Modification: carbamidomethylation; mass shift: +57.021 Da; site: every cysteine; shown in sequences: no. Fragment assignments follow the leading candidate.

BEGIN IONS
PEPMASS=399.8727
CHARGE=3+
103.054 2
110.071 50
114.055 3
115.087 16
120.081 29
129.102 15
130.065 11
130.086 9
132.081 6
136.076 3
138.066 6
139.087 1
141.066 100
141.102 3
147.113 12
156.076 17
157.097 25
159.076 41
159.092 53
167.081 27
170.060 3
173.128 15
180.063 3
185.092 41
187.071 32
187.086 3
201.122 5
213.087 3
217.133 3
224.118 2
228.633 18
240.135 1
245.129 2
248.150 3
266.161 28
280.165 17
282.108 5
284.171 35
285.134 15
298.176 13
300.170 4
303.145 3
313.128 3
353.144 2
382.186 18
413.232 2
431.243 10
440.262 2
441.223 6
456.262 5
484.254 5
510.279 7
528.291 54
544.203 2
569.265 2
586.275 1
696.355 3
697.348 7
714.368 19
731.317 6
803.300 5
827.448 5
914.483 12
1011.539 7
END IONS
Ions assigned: y1 +K = 147.113, y2 +H = 284.171, y3 +F = 431.243, y4 +P = 528.291, y5 +W = 714.368, y6 +I = 827.448, y7 +S = 914.483, y8 +P = 1011.539, b2 +AD = 187.071, y1-H2O = 129.102, y1-NH3 = 130.086, y2-H2O = 266.161, y3-H2O = 413.232, y4-H2O = 510.279, y5-NH3 = 697.348, b4-H2O = 353.144, a2 = 159.076, internal PS-CO = 157.097, internal PS-H2O = 167.081, internal SI-CO = 173.128, internal PS = 185.092, internal SI = 201.122, internal DP = 213.087, internal PF-CO = 217.133, internal PF = 245.129, internal PSI-H2O = 280.165, internal FH = 285.134, internal PSI = 298.176, internal IW = 300.170, internal PFH = 382.186, internal PSIW = 484.254, Imm-H = 110.071, Imm-F = 120.081, Imm-W = 159.092
Assignment: ADPSIWPFHK
Match probability: 99%
Competing matches: none
Molecular formula: C58H80N14O14
Mass error: -1.3 ppm
Bond coverage: 8 of 9
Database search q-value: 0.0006
Precursor neutral mass: 1196.596 Da
Residues whose order the peaks leave open: A1-D2

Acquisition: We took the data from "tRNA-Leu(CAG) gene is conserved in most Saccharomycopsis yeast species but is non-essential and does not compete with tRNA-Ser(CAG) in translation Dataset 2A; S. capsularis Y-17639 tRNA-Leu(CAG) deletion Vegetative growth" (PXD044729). The sample originates from Saccharomycopsis capsularis. Recorded for this sample: strain: NRRL Y-17639; genotype: tRNA-Leu(CAG) deletion; material: cells; medium: YPD agar; time: 3 days vegetative growth. Protease used: trypsin. The spectra were recorded on Q Exactive. Peaks come from MaxQuant's processed lists, in which most multiply charged fragments are given as 1+.